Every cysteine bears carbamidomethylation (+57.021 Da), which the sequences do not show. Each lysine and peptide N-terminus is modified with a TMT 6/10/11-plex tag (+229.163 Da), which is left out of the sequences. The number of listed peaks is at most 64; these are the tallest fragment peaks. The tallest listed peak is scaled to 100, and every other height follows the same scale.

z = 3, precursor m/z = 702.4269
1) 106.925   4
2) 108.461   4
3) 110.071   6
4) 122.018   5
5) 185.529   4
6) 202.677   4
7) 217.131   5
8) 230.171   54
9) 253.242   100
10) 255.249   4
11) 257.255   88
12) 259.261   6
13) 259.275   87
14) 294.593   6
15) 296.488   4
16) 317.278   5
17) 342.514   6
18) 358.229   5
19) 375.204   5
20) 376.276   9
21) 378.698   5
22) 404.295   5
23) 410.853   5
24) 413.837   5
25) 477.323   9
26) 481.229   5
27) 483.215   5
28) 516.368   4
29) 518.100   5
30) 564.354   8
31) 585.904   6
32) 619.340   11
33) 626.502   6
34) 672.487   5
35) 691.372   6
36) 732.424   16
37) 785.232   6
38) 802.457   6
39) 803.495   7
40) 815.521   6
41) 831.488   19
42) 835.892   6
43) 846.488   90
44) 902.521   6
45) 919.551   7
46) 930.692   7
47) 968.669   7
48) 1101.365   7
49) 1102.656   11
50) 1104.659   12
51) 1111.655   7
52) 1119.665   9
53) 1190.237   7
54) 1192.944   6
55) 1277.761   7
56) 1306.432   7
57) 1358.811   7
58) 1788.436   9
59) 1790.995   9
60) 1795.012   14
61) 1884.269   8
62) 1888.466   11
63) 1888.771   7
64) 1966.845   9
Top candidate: QGGFLVAKPGQSTK - 0.99
PTMs: only the fixed ones
Theoretical neutral mass: 2104.2613 Da
Share of listed intensity explained: 29%
Cleavages seen: 9 of 13
Source protein: protein-lysine 6-oxidase (MGAL_10B037768, A0A8B6BYT0)
Position in protein: 273-286
Species: Mytilus galloprovincialis
Peak assignments: 376.276 y1; 477.323 y2; 564.354 y3; 846.488 y6; 358.229 b1; 619.340 b4; 732.424 b5; 831.488 b6; 902.521 b7; 803.495 a6; 375.204 int. GGFL; 230.171 cleaved tag

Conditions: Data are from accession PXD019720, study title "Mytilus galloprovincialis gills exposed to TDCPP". This sample is of Mytilus galloprovincialis origin. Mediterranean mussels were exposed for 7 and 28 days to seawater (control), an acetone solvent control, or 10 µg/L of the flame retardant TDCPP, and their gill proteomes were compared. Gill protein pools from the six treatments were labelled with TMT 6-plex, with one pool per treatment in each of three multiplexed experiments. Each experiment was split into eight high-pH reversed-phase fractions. Cleavage enzyme: trypsin. Measured on LTQ Orbitrap Elite.